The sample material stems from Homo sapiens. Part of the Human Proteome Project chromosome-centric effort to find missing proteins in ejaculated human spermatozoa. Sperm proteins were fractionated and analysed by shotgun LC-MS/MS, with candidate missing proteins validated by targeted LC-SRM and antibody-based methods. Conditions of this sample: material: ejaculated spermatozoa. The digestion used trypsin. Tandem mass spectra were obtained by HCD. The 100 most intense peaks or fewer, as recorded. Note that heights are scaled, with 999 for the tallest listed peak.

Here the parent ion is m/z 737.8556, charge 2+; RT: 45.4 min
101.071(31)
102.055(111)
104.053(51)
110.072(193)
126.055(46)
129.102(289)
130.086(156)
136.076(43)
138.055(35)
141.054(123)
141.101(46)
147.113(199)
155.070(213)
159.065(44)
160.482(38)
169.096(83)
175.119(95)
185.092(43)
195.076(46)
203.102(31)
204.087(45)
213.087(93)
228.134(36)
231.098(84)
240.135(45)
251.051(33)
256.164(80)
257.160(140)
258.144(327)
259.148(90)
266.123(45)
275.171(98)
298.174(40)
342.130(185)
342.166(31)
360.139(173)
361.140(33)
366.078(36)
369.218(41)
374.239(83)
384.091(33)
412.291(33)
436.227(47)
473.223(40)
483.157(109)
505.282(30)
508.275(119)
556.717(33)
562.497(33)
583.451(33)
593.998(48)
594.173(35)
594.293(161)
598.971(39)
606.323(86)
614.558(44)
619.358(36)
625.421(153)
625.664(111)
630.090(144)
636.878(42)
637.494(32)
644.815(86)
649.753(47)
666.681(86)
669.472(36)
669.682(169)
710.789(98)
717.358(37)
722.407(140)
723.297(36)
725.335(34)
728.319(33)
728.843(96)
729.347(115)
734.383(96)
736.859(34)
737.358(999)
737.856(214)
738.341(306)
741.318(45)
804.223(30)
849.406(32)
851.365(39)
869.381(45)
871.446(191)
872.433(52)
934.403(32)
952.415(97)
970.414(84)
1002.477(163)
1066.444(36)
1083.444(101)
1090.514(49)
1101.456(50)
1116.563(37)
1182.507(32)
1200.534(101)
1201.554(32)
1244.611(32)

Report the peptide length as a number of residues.
A total of 12 residues.

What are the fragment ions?
101.071,imm Q
102.055,a1
104.053,imm M
110.072,imm H
129.102,y1-H2O
130.086,y1-NH3
147.113,y1
203.102,a2
213.087,b2-H2O
228.134,internal-VQ
231.098,b2
257.160,y2-H2O
258.144,y2-NH3
259.148,y2-NH3 isotope
266.123,internal-HQ
275.171,y2
342.130,b3-H2O
360.139,b3
361.140,b3 isotope
374.239,y3
436.227,y7²⁺
473.223,b4
505.282,y4
606.323,y5
717.358,y6-NH3
728.843,parent-H2O²⁺
729.347,parent-NH3²⁺
734.383,y6
737.856,parent²⁺
741.318,b6
851.365,b7-H2O
869.381,b7
871.446,y7
952.415,b8-H2O
970.414,b8
1002.477,y8
1083.444,b9-H2O
1101.456,b9
1200.534,b10
1244.611,y10

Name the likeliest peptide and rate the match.
ETEIMHQTMVQK [high, 99%]